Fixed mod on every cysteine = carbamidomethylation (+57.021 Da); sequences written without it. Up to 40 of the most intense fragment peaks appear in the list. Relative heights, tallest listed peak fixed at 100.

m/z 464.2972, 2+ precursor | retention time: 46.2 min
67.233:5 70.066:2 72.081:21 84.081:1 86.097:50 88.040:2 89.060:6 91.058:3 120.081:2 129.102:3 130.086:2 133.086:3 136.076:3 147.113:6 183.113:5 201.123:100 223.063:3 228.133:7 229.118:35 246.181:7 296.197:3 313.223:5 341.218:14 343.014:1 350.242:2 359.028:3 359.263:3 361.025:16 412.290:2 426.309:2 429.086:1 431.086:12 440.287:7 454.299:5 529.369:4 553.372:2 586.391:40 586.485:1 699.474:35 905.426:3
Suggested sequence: DLLGGLLVK (very high, 99%)
Elemental formula: C43H78N10O12
Monoisotopic mass: 926.5801 Da
Share of listed intensity explained: 78%
Bonds covered: 6 of 8
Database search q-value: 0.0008
Protein: non-specific serine/threonine protein kinase (NEZAVI_LOCUS712, A0A9P0GX32)
Precursor neutral mass: 926.580 Da
Order taken from the database: D1-L2, G5-L6
Fragment matches: {"147.11": "y1", "246.18": "y2", "359.26": "y3", "529.37": "y5", "586.39": "y6", "699.47": "y7", "350.24": "y7(2+)", "229.12": "b2", "129.10": "y1-H2O", "130.09": "y1-NH3", "88.04": "a1", "201.12": "a2", "228.13": "internal LGG", "341.22": "internal LLGG", "72.08": "immonium V", "84.08": "immonium K-NH3", "86.10": "immonium L/I"}

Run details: Sample: Nezara viridula. Sample conditions: material: salivary glands; sex and stage: mature female; extract: soluble protein extract, trypsin digest. The sample was digested using trypsin. MS used: Q Exactive Plus.